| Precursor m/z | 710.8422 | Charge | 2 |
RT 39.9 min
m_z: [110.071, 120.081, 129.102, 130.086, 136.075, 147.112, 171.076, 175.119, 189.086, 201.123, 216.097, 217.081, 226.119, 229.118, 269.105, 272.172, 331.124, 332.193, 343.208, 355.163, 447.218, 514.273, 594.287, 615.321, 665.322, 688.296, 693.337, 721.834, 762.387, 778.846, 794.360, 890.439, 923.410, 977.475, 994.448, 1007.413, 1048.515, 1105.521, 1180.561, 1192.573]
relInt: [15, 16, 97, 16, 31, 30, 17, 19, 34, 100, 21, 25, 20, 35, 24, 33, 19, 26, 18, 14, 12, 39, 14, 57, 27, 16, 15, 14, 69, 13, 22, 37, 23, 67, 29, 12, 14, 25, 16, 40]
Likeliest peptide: DISGASQFTGNAPR - 0.99
Modified residues: none
Molecular formula: C59H93N19O22
Explained intensity: 49%
Bonds covered: 10 of 13
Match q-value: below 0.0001
Order not fixed by the main ion series: D1-I2, S3-G4, G10-N11
Fragment annotation: 120.081 -> Imm-F, 175.119 -> y1, 201.123 -> a2, 216.097 -> int. SQ, 229.118 -> b2, 272.172 -> y2, 343.208 -> y3, 355.163 -> b4-H2O, 514.273 -> y5, 615.321 -> y6, 762.387 -> y7, 890.439 -> y8, 977.475 -> y9, 1048.515 -> y10, 1192.573 -> y12

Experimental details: The sample derives from Maribacter sp. MAR_2009_72. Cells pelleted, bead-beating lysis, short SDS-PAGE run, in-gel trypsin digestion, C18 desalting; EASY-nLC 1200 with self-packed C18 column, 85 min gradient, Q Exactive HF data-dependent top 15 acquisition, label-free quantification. Recorded for this sample: strain: MAR_2009_72 (DSM 29384); material: cells; medium: HaHa_100V with 0.3 g/L casamino acids; treatment: galactose; dose: 2 g/L; time: harvest at OD600 0.25. The proteins underwent trypsin digestion. The peptide ions were fragmented by HCD; the mass spectrometer was Q Exactive HF.